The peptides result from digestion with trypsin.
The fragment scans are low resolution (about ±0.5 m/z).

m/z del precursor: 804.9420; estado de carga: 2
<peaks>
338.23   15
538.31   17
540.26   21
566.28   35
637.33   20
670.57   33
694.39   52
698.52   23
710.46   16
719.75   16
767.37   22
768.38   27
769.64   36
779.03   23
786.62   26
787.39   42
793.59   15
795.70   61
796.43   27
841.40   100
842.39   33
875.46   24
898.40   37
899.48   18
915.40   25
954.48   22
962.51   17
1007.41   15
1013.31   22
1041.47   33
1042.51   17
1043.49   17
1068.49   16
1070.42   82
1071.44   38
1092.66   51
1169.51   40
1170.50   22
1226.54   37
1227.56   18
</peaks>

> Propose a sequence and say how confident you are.
VAVIGQSLFGAEVYR
Conf.: 99%

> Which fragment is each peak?
338.23	y2
566.28	y4
694.39	y6
841.40	y7
954.48	y8
1041.47	y9
1169.51	y10
1226.54	y11
670.57	y12 2+
719.75	y13 2+
768.38	b8
915.40	b9
1043.49	b11
898.40	b9-NH3
540.26	a6
637.33	y5 or b7-H2O
795.70	prec-H2O 2+
842.39	y7 iso1
899.48	b9-NH3 iso1
1042.51	y9 iso1
1170.50	y10 iso1
1227.56	y11 iso1

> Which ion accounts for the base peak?
m/z 841.40 corresponds to y7, i.e. the last 7 residues (FGAEVYR), charge 1+.

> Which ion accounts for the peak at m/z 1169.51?
m/z 1169.51: y10, the last 10 residues (QSLFGAEVYR), charge 1+.

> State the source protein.
PEST proteolytic signal-containing nuclear protein (CGI_10014314, K1QHH8), residues 142 to 156; number of other genes with the same peptide: 2.

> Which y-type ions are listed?
y2, y4, y6, y7, y8, y9, y10, y11, y12 and y13.